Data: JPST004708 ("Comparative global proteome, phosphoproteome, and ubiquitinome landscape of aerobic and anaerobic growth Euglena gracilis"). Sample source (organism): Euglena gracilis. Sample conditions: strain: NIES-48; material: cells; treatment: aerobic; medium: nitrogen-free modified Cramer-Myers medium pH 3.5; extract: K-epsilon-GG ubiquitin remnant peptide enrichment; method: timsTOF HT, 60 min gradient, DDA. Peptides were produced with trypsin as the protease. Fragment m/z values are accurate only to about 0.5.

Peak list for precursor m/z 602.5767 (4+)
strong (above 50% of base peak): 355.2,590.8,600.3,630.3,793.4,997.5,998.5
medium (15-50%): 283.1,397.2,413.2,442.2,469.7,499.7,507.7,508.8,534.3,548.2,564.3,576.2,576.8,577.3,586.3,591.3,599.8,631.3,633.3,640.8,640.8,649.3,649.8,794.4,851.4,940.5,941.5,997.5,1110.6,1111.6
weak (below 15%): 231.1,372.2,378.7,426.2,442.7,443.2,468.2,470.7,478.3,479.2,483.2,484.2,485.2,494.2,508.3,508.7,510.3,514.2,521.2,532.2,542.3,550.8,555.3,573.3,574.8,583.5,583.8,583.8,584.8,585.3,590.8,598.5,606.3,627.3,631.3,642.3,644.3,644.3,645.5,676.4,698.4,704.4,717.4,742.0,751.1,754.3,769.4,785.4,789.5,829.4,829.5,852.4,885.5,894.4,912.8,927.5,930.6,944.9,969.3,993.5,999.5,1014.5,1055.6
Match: ELKN[Deamidated]GRLAMIAVLGFYFQHAK, 0.70
Fragment assignments: y3 355.2, y4 483.2, y5 630.3, y6 793.4, y7 940.5, y8 997.5, y9 1110.6, b8++ 442.2, b9 1014.5, b9++ 507.7, b10++ 564.3, b11++ 600.3, b12++ 649.3, b4-H2O 468.2, b11-H2O++ 590.8, y5 M+1 631.3, y6 M+1 794.4, y7 M+1 941.5